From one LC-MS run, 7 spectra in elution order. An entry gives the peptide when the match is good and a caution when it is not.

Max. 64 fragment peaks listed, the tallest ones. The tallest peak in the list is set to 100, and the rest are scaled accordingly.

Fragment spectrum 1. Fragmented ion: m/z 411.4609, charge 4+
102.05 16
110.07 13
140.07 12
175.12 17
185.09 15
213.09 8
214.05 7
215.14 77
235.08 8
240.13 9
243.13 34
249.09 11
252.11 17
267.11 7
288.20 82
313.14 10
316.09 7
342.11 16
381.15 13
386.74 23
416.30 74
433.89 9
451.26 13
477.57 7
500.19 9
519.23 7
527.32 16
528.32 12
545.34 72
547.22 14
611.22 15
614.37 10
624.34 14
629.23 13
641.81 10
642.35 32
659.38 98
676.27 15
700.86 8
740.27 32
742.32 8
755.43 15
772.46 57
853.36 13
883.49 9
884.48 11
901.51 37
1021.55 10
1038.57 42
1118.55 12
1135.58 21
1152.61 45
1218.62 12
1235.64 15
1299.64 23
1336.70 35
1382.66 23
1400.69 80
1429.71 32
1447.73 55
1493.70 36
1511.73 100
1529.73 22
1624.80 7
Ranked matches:
1. LETM(ox)NHELNEKLR - 0.99
Elemental formula: C68H115N21O24S; Intensity explained: 75%
Ions assigned:
  1511.73 y12-H2O
  659.38 y5
  288.20 y2
  1400.69 y11
  215.14 a2
  416.30 y3
  545.34 y4
  772.46 y6
  1152.61 y9
  1038.57 y8
  901.51 y7
  1336.70 y11-CH4SO
  243.13 b2
  642.35 y5-NH3
  1299.64 y10
  1382.66 y11-H2O
  386.74 y6²⁺
  1529.73 y12
  1135.58 y9-NH3
  175.12 y1
  252.11 NH internal
  527.32 y4-H2O
  102.05 E immonium
  1235.64 y10-CH4SO
  755.43 y6-NH3
  451.26 y7²⁺
  110.07 H immonium
  853.36 b7-H2O
  381.15 NHE internal
  884.48 y7-NH3
  249.09 TM(ox) internal
  1021.55 y8-NH3
  641.81 y10-NH3²⁺
  883.49 y7-H2O
  433.89 y10³⁺
  700.86 y11²⁺
  742.32 b6
  267.11 HE internal

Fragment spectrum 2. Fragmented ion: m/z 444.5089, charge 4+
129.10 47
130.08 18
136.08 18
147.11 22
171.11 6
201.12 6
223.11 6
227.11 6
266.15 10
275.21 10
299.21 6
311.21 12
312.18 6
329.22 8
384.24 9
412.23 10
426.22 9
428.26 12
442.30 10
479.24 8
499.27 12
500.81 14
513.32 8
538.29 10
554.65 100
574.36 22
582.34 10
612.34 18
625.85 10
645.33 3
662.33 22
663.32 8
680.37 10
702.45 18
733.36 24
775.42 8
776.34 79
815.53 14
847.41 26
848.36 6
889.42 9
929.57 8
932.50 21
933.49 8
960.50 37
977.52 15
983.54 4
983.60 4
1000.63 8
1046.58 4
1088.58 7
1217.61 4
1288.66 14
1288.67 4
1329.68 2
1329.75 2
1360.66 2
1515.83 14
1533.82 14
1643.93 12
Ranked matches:
1. LSRPASYANIKEAVKK - 0.99
Elemental formula: C79H135N23O23; Intensity explained: 46%
Ions assigned:
  554.65 y15³⁺
  129.10 y1-H2O
  960.50 b9
  574.36 y5
  147.11 y1
  136.08 Y immonium
  612.34 b6
  702.45 y6
  500.81 y9²⁺
  815.53 y7
  1643.93 y15-H2O
  275.21 y2
  582.34 y10²⁺
  625.85 y11²⁺
  775.42 b7
  929.57 y8
  1000.63 y9
  201.12 b2
  299.21 AVK internal
  983.60 y9-NH3

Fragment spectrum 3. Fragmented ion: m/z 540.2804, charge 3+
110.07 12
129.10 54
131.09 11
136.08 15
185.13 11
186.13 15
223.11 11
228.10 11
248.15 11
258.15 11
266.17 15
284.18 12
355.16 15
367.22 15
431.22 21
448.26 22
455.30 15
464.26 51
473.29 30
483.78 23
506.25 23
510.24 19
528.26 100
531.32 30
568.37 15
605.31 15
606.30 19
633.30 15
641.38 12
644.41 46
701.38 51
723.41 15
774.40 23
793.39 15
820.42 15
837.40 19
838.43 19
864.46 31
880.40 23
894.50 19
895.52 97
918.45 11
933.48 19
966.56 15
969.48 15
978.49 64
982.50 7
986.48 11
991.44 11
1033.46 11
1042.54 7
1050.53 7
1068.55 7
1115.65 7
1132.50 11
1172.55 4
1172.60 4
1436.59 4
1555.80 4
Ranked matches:
1. ASSLKVDYNLPM(ox)HK - 0.90
Elemental formula: C71H115N19O22S; Intensity explained: 33%
Ions assigned:
  528.26 y4
  978.49 b9
  464.26 y4-CH4SO
  701.38 b7
  864.46 b8
  774.40 y13²⁺
  136.08 Y immonium
  969.48 y8-CH4SO
  110.07 H immonium
  228.10 b3-H2O
  918.45 y7
  1033.46 y8
  1068.55 y9-CH4SO

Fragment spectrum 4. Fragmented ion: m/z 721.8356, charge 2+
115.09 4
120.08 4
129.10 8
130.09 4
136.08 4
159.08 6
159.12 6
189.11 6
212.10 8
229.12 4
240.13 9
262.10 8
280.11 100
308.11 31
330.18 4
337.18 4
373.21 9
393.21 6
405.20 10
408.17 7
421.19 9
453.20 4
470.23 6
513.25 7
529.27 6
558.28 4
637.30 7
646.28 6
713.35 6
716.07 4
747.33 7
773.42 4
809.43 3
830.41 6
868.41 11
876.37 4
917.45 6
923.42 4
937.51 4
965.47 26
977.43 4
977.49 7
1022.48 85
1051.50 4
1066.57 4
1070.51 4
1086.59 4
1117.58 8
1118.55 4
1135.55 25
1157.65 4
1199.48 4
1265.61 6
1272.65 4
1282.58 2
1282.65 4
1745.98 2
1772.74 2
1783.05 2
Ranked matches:
1. C(cam)FIGPNSYDLEK - 0.90
Elemental formula: C64H95N15O21S; Intensity explained: 58%; Taxon: Cyprinus carpio
Ions assigned:
  280.11 a2
  1022.48 y9
  308.11 b2
  965.47 y8
  1135.55 y10
  868.41 y7
  421.19 b3
  212.10 PN internal
  1265.61 y11-NH3
  136.08 Y immonium
  229.12 DL internal
  1282.65 y11
  120.08 F immonium
  130.09 y1-NH3
  1118.55 y10-NH3

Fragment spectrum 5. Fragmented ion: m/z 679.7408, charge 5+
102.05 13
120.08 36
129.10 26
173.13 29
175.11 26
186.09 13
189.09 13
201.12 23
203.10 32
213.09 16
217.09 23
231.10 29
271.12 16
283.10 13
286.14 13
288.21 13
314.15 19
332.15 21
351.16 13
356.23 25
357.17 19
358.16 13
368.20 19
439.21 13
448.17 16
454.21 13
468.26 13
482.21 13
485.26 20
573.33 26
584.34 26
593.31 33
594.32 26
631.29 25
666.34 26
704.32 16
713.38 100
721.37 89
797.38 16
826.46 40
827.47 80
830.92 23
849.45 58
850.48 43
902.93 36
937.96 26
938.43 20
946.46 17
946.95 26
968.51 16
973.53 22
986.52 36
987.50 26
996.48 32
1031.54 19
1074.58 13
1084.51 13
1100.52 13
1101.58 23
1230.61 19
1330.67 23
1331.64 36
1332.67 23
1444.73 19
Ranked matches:
1. KQVEVELFTETTVSGSSEITENHKQSMSLR - 0.90
Elemental formula: C143H236N40O53S; Intensity explained: 35%
Ions assigned:
  713.38 b6
  721.37 y6
  849.45 y7
  826.46 b7
  120.08 F immonium
  986.52 y8
  593.31 y5
  584.34 b5
  356.23 b3
  1330.67 y11
  1332.67 y24-H2O²⁺
  973.53 b8
  968.51 y8-H2O
  288.21 y2
  1074.58 b9
  102.05 E immonium

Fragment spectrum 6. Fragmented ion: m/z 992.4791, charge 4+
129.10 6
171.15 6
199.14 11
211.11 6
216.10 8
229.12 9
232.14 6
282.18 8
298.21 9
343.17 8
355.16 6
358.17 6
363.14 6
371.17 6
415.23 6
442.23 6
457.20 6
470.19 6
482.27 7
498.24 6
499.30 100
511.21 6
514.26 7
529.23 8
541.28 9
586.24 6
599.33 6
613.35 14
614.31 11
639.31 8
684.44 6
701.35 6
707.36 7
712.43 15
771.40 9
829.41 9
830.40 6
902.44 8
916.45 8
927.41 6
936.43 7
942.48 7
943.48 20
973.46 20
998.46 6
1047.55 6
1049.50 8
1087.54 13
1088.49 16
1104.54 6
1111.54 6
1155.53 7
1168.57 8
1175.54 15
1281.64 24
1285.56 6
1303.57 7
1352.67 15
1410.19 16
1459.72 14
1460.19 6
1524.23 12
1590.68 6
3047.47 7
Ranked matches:
1. SQM(ox)TGSVNVEVDAAPQEDLNRVMSEIREQYEGVAAK - 0.90
Elemental formula: C164H268N48O62S2; Intensity explained: 27%
Ions assigned:
  1281.64 y22²⁺
  973.46 y26³⁺
  1410.19 y25²⁺
  1352.67 y24²⁺
  1459.72 y26²⁺
  1087.54 y29³⁺
  1524.23 y27²⁺
  1168.57 y32³⁺
  216.10 b2
  1049.50 y28³⁺
  3047.47 y27
  457.20 b5-CH4SO
  1104.54 y19²⁺
  358.17 GSVN internal
  442.23 VNVE internal
  363.14 b3
Probable co-eluting peptide: VVVVSDLPSSAADGAGGGVEVEVPALSEAQSDGSGASDPAVGR/4 at m/z 992.24, with b2 199.14, b3 298.21, y5 499.30, b7 712.43, y10 916.45, y12 1088.49

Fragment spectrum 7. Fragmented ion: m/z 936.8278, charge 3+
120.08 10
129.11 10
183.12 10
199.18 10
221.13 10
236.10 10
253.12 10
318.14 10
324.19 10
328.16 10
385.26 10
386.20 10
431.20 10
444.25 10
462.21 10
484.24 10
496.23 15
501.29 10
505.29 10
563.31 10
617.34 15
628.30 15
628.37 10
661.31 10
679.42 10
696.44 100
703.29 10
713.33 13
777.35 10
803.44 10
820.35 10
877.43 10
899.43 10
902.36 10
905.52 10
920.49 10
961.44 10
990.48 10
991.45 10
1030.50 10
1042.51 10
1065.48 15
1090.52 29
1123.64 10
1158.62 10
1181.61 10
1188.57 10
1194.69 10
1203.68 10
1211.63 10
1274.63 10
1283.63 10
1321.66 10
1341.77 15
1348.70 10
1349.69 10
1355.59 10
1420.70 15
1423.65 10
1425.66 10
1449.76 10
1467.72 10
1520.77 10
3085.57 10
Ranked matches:
1. YTPPGAGSYTIM(ox)VLFADQAIPLTPIR - 0.60
Ions assigned:
  696.44 y6
  1090.52 b11-H2O
  1341.77 y12
  713.33 b8-H2O
  679.42 y6-NH3
  1194.69 y11
  120.08 F immonium
  385.26 y3
  1123.64 y10
  1467.72 b14

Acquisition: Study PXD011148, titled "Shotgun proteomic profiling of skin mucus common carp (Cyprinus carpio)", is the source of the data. The sample analysed here came from Cyprinus carpio. The study examines how common carp skin mucus proteins change after exposure to the ciliate parasite Ichthyophthirius multifiliis. Fish were exposed by cohabitation with naturally infected gourami, and their skin mucus was sampled at 1 and 9 days post-exposure, alongside non-exposed controls (3 fish per group). For digestion, trypsin was used. Instrument = TripleTOF 5600.